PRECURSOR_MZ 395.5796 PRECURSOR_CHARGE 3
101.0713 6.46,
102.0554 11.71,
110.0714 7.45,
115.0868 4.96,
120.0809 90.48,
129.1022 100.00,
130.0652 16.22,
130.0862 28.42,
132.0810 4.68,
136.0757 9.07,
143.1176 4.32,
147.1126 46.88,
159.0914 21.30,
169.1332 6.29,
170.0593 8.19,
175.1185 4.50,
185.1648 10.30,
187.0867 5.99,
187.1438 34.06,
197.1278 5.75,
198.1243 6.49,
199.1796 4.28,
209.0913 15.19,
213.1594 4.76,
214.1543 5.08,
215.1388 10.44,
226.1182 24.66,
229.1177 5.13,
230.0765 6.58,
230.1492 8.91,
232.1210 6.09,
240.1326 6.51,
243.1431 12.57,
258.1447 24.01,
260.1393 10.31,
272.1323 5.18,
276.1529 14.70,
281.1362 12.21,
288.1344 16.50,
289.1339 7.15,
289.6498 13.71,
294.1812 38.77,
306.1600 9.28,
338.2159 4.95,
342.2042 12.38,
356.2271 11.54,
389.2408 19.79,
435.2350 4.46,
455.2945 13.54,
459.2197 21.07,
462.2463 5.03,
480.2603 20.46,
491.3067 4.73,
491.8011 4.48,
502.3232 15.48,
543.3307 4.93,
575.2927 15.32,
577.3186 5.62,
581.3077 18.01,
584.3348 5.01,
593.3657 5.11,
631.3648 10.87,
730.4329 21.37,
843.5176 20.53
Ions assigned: 147.1126 [y1] | 276.1529 [y2] | 389.2408 [y3] | 502.3232 [y4] | 631.3648 [y5] | 730.4329 [y6] | 843.5176 [y7] | 543.3307 [y9^2+] | 455.2945 [b4] | 342.2042 [b6^2+] | 129.1022 [y1-H2O] | 130.0862 [y1-NH3] | 258.1447 [y2-H2O] | 356.2271 [internal NKI] | 102.0554 [Imm-E]
Ranked matches: {"VNKIVEILEK": "99%"}
Mods: none | Elemental formula: C54H97N13O16 | Cleavages seen: 8 of 9 | From protein: Dynein axonemal heavy chain 17 (DNAH17, Q9UFH2) | Organism: Homo sapiens | Stretches of unproven order: N2-K3

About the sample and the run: Material from Homo sapiens was analysed. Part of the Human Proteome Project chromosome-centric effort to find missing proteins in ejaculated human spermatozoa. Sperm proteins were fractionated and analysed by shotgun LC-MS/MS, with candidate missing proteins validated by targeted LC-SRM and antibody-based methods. Sample details: material: ejaculated spermatozoa. The protein sample was treated with trypsin for digestion. Fragmentation by HCD.